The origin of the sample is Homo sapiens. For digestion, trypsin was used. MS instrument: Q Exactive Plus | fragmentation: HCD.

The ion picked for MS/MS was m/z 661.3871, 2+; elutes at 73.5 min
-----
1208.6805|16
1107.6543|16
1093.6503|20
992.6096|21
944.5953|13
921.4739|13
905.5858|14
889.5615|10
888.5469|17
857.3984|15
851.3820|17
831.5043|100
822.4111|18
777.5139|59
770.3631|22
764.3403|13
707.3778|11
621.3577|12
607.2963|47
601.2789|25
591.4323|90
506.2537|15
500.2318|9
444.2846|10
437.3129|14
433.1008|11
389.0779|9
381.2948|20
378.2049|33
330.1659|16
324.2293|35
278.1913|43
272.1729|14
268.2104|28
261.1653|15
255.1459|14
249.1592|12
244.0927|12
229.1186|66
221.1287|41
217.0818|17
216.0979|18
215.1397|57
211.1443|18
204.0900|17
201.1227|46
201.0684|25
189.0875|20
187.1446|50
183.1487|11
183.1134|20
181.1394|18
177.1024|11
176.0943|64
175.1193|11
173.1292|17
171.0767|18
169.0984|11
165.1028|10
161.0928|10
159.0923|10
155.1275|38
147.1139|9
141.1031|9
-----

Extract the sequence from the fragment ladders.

Neutral precursor mass: 1320.760 Da, from m/z 661.3871 at charge 2+.

Reading from the C-terminal end, the y series starts at water plus a proton (19.018):
y1 155.1275: +136.1097 = K(+8.01)
y2 268.2104: +113.0829 = L/I
y3 381.2948: +113.0844 = L/I
y5 591.4323: +210.1375 = a gap that could be L/I + P
y6 777.5139: +186.0816 = W
y8 992.6096: +215.0957 = a gap that could be N + T, or Q + S
y9 1093.6503: +101.0407 = T
y10 1208.6805: +115.0302 = D
Gap from the last y ion to MH+: 113.09 = L/I

b ions, from the N-terminus, starting at a proton (1.007):
b2 229.1186: +228.1113 = a gap that could be D + L/I, or E + V, or M + P
b3 330.1659: +101.0473 = T

Partial sequence: LDT(215.0957 Da)W(210.1375 Da)LLK[Label:13C(6)15N(2)]. Mass does not tell L from I, so L stands for either.

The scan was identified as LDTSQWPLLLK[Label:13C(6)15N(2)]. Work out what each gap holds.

Gap 215.0957 -> SQ (215.091)
Gap 210.1375 -> PL (210.137)
Whole peptide: calculated 1320.753 Da, measured 1320.760.

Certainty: 99%
Matched peaks:
y1	155.1275
y2	268.2104
y3	381.2948
y5	591.4323
y6	777.5139
y8	992.6096
y9	1093.6503
y10	1208.6805
b2	229.1186
b3	330.1659
y7-NH3	888.5469
a2	201.1227
internal PLL	324.2293
internal PLLL	437.3129
W immonium	159.0923